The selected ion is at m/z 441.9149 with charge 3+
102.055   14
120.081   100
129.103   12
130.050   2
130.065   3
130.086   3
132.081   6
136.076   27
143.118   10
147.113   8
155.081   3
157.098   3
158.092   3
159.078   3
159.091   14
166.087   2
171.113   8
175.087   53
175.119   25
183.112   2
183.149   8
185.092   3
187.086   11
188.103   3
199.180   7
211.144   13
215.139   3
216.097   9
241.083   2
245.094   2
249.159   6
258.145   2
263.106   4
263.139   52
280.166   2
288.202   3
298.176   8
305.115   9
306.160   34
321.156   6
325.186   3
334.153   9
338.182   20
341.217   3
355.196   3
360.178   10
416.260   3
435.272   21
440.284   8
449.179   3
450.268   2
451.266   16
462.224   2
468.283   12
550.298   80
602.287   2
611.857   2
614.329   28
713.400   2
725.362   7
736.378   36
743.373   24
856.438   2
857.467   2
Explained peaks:
614.329 y4
136.076 imm(Y)
175.119 y1
743.373 y5
338.182 y2
451.266 y3
102.055 imm(E)
468.283 b5
143.118 a2
171.113 b2
298.176 int. SPL
440.284 a5
725.362 y5-H2O
321.156 y2-NH3
355.196 b4
158.092 y1-NH3
258.145 b3
450.268 b5-H2O
280.166 int. SPL-H2O
Candidate sequences:
1) VASPLIEYLYR (0.99)
Mods: none | Chemical formula: C63H98N14O17 | Error: -0.4 ppm | Intensity explained: 29% | Bonds covered: 9 of 10 | Species: Psylliodes chrysocephalus | Measured neutral mass: 1322.723 Da

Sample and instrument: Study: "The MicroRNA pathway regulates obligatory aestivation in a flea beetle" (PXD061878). The sample was taken from Psylliodes chrysocephalus. Conditions of this sample: material: whole body, adult females (pool of 4). The sample was digested using trypsin. Acquisition details: instrument Q Exactive, fragmentation HCD.